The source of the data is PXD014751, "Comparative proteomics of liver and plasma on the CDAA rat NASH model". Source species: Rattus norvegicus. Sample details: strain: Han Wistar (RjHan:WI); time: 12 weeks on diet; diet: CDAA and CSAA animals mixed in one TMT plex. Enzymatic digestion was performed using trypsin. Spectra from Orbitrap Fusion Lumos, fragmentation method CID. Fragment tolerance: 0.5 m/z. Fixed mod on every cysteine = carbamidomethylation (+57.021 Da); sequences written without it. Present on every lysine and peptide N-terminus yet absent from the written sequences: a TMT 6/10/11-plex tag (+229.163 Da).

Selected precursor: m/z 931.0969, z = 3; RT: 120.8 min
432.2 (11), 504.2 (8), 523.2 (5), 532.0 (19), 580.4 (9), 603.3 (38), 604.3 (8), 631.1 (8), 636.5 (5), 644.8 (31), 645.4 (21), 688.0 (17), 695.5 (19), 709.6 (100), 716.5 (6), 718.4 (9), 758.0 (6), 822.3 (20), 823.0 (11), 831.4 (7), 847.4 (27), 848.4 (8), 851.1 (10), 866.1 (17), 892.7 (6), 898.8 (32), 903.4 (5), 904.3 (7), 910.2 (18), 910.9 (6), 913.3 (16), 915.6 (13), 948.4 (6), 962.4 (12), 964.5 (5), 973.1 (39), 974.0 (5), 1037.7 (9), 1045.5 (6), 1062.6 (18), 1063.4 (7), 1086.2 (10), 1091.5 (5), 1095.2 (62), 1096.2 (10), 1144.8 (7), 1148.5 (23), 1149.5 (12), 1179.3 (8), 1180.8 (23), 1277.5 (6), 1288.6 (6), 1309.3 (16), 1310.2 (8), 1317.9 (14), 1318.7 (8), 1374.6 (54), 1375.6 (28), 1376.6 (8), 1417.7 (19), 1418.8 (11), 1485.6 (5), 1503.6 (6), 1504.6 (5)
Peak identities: y4 at 504.2, y5 at 603.3, y6 at 718.4, y7 at 847.4, y8 at 962.4, y9 at 1091.5, y10 at 1148.5, y11 at 1277.5, y12 at 1374.6, y12 2+ at 688.0, y13 at 1503.6, y20 2+ at 1180.8, b2 at 432.2, b6 at 948.4, b7 at 1062.6, b7 2+ at 532.0, b8 2+ at 580.4, b9 at 1288.6, b9 2+ at 644.8, b10 at 1417.7, b10 2+ at 709.6, b11 2+ at 758.0, b12 2+ at 822.3, b13 2+ at 851.1, b14 2+ at 915.6, b15 2+ at 973.1, b16 2+ at 1037.7, b17 2+ at 1095.2, b18 2+ at 1144.8, b21 2+ at 1309.3, y13-H2O at 1485.6, b7-NH3 at 1045.5, b17-H2O 2+ at 1086.2, y5 13C at 604.3, y7 13C at 848.4, b7 13C at 1063.4, y10 13C at 1149.5, y12 13C at 1375.6, b10 13C at 1418.8, y13 13C at 1504.6
Leading candidate: SDRVFNNPEEPEGEDEDVSLER
Conf.: 99%
Precursor error: -3.4 ppm
Intensity explained: 74%
Precursor neutral mass: 2790.269 Da
Residues whose order the peaks leave open: S1-D2, R3-N6, S19-E21